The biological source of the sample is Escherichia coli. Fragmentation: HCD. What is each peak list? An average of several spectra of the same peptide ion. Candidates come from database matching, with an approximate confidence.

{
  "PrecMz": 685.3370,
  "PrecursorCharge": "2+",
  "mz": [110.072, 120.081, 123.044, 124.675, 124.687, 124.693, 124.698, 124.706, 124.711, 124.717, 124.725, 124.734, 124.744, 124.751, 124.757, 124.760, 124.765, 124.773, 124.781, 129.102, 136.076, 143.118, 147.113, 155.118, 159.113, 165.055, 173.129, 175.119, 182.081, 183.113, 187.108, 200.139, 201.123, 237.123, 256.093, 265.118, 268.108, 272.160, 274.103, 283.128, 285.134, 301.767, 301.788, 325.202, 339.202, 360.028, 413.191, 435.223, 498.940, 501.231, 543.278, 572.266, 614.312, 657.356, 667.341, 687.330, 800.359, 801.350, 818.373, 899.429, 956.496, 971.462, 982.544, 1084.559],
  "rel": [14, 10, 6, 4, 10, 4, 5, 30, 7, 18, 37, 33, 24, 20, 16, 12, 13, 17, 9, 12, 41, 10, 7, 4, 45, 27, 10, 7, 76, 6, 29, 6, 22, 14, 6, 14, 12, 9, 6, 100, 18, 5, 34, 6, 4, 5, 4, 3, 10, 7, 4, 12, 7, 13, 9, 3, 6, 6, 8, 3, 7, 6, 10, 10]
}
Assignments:
- 182.081: y1 +Y
- 283.128: y2 +T
- 187.108: b2 +SV
- 687.330: b7
- 818.373: b8 +M
- 265.118: y2-H2O
- 435.223: y4-H2O
- 339.202: b4-H2O
- 800.359: b8-H2O
- 801.350: b8-NH3
- 159.113: a2
- 272.160: int AVT
- 136.076: Imm-Y
Call: SVIGNSEMVAVTY
Reliability: 99%
Next best: none found
Mods: none
Intensity explained: 36%
Bond coverage: 5 of 12
Source protein: Pyruvate kinase I (pykF, P0AD61)